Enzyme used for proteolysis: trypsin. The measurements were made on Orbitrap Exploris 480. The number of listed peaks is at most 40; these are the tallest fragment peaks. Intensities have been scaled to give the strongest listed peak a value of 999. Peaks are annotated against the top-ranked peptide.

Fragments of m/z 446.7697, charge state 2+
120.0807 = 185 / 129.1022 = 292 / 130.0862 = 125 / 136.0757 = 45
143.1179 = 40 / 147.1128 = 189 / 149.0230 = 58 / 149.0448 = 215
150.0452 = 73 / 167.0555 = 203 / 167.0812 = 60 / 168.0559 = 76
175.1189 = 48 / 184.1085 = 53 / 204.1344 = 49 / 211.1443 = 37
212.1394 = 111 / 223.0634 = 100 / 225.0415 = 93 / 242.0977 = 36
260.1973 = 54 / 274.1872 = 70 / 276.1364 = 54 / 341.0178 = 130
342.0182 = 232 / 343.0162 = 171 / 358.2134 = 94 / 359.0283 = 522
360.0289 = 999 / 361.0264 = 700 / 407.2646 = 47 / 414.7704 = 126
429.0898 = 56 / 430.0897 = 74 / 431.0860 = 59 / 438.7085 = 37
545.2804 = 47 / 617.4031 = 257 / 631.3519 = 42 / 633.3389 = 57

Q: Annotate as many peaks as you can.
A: 147.1128 (y(1)), 260.1973 (y(2)), 407.2646 (y(3)), 617.4031 (y(5)), 276.1364 (b(2)), 633.3389 (b(5)), 129.1022 (y(1)-H2O), 130.0862 (y(1)-NH3), 212.1394 (b(2)-CH4SO), 414.7704 (prec-CH4SO 2+), 120.0807 (immonium F)

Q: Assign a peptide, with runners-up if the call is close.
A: M[+15.9949]KPIFIK
Estimated probability: 0.95
Could also be: n/a

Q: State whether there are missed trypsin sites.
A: The peptide contains none.

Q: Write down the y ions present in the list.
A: y1, y2, y3 and y5.

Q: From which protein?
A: Complement C4B (Chido/Rodgers blood group) (LOC127366977, A0A8C4ES51), residues 286 to 292.

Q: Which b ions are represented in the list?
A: b2 and b5.